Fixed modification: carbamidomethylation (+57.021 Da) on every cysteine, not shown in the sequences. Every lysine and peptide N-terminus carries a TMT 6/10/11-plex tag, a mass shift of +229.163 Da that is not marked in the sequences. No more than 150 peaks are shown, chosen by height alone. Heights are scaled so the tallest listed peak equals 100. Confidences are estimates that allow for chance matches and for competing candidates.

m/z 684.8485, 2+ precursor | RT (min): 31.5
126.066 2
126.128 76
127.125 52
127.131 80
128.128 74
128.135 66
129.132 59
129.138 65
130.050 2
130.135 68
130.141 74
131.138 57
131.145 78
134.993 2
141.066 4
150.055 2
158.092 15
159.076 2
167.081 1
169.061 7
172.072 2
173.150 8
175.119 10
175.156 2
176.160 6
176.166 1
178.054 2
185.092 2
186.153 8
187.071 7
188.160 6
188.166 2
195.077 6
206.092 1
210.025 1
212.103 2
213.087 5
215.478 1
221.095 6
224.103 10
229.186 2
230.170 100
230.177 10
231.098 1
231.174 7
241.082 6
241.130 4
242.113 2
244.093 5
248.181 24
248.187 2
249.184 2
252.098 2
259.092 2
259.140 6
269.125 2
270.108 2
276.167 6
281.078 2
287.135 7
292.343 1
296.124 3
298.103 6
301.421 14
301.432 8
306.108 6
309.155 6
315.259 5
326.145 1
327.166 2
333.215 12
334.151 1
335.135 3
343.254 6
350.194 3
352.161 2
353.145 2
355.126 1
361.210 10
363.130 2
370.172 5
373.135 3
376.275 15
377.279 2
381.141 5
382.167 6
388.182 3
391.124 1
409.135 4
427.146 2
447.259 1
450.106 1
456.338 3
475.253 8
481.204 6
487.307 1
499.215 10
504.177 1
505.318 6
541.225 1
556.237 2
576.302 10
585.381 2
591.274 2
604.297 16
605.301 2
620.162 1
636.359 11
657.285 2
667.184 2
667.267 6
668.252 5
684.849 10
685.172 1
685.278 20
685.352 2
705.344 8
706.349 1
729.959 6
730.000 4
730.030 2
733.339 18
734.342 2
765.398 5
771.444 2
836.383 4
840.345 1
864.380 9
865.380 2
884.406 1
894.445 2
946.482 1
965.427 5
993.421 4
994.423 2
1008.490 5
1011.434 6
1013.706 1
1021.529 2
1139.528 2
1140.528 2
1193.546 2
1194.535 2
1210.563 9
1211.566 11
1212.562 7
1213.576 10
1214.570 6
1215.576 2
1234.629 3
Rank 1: MNEEMEK
Confidence: confident, 99%
Chemical formula: C51[13C]8H99N11[15N]2O19S2; Monoisotopic mass: 1367.6831 Da; Share of listed intensity explained: 70%; Cleavages seen: 6 of 6; Protein: Coiled-coil domain-containing protein 9 (Ccdc9, Q8VC31); Order not shown by the fragments: none
Peak identities: {"126.128": "reporter", "127.125": "reporter", "127.131": "reporter", "128.128": "reporter", "128.135": "reporter", "129.132": "reporter", "129.138": "reporter", "130.135": "reporter", "130.141": "reporter", "131.138": "reporter", "131.145": "reporter", "230.170": "whole tag", "231.174": "whole tag isotope", "333.215": "a1", "355.126": "internal-NEE-H2O", "361.210": "b1", "373.135": "internal-NEE", "376.275": "y1", "377.279": "y1 isotope", "447.259": "a2", "475.253": "b2", "487.307": "y2-H2O", "504.177": "internal-NEEM", "505.318": "y2", "576.302": "a3", "604.297": "b3", "605.301": "b3 isotope", "636.359": "y3", "684.849": "prec++", "685.352": "prec++ isotope", "705.344": "a4", "706.349": "a4 isotope", "733.339": "b4", "734.342": "b4 isotope", "765.398": "y4", "836.383": "a5", "864.380": "b5", "865.380": "b5 isotope", "894.445": "y5", "965.427": "a6", "993.421": "b6", "994.423": "b6 isotope", "1008.490": "y6"}

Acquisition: The sample is from Mus musculus. Proteolysis was carried out with trypsin. MS instrument: Q Exactive HF | fragmentation: HCD.